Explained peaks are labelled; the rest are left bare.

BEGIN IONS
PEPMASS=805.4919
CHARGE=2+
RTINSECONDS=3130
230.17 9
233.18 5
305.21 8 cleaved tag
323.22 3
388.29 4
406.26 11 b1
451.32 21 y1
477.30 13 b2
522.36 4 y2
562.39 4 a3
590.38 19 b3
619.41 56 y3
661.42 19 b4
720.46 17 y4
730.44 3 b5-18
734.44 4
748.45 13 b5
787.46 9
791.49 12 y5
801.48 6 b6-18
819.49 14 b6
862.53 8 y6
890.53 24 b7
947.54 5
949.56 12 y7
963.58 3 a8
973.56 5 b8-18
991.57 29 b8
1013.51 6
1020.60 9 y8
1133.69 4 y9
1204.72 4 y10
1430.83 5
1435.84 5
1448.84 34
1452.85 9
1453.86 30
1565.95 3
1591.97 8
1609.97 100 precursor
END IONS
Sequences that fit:
1. (+304.21)-TALASAATPAK(+304.21) (high)
PTMs: a TMTpro tag on the N-terminus and a TMTpro tag on K11; Molecular formula: C59[13C]14H126N14[15N]4O21; Mass error: -0.2 ppm; Intensity explained: 75%; Bond coverage: 10 of 10; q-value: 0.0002; Precursor neutral mass: 1608.969 Da; Residues the ladder does not order: none

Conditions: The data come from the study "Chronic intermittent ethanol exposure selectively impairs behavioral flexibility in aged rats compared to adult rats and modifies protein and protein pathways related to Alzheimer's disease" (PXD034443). Species of origin: Rattus norvegicus. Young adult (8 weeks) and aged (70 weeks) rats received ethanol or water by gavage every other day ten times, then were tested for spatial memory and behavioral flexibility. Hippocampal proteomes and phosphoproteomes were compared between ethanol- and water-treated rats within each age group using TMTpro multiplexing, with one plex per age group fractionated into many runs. Conditions of this sample: material: hippocampus; time: young adult (8 weeks old at start); tmt mix: ethanol gavage and water gavage rats; fraction: 11. The digest was prepared with trypsin. For these measurements the instrument was Q Exactive HF.